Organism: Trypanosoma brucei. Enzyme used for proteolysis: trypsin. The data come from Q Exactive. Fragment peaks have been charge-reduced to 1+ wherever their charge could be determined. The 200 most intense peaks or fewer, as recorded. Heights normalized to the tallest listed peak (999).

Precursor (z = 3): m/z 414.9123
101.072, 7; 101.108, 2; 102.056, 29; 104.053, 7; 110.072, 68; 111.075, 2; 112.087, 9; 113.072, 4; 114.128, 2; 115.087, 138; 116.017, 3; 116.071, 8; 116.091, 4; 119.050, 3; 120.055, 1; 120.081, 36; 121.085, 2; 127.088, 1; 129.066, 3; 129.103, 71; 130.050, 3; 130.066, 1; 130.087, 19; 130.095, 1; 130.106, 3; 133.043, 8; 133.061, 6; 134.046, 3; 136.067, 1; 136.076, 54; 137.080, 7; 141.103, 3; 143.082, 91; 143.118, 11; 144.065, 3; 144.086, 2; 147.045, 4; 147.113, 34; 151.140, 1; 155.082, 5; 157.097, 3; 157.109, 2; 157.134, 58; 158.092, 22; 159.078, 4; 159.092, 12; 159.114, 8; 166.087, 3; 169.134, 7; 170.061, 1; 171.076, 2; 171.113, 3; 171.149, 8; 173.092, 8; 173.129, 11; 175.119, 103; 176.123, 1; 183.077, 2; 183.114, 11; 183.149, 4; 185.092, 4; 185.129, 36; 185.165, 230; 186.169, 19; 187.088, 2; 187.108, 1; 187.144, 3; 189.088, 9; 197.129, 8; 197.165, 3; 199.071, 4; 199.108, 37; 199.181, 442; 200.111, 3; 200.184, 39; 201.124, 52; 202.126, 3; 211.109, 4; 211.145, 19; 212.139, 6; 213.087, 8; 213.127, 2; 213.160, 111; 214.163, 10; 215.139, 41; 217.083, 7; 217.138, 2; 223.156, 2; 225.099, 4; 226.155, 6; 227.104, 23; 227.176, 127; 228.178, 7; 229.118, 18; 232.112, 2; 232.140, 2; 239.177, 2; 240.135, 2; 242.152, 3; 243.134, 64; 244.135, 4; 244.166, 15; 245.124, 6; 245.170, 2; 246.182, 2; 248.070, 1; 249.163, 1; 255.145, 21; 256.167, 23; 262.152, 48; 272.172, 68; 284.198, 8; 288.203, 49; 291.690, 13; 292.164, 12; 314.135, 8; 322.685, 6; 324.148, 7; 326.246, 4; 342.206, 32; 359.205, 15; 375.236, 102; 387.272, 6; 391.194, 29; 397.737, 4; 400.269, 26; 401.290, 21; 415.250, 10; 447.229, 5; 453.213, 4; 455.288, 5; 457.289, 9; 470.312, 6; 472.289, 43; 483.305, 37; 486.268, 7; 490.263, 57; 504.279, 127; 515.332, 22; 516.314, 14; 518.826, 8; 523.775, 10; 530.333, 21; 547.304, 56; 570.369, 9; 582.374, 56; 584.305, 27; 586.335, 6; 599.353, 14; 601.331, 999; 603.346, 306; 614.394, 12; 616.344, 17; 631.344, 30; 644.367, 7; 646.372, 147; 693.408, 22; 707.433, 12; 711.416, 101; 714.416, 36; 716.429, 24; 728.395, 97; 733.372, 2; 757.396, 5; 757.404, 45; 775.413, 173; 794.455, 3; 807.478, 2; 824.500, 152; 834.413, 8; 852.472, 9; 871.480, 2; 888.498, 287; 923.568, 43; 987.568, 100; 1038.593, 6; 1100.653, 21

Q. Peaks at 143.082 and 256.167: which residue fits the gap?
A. The spacing comes out at 113.085. That corresponds to leucine or isoleucine (L/I), residue mass 113.084.

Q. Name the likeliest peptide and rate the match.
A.
- AALVLEVM(ox)KPR (secure, 99%)

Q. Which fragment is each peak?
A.
888.498,y7
775.413,y6
824.500,y7-CH4SO
646.372,y5
115.087,a2
175.119,y1
711.416,y6-CH4SO
987.568,y8
143.082,b2
272.172,y2
547.304,y4
582.374,y5-CH4SO
757.404,y6-H2O
923.568,y8-CH4SO
483.305,y4-CH4SO
342.206,internal-VLE
102.056,imm(E)
400.269,y3
256.167,b3
158.092,y1-NH3
255.145,y2-NH3
1100.653,y9
112.087,imm(R-NH3)
284.198,internal-ALV
104.053,imm(M)
455.288,internal-LVLE
326.246,internal-LVL
116.091,a2 isotope
144.086,b2 isotope
157.109,y1-H2O
871.480,y7-NH3
101.108,imm(K)
176.123,y1 isotope

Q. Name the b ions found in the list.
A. b2 and b3.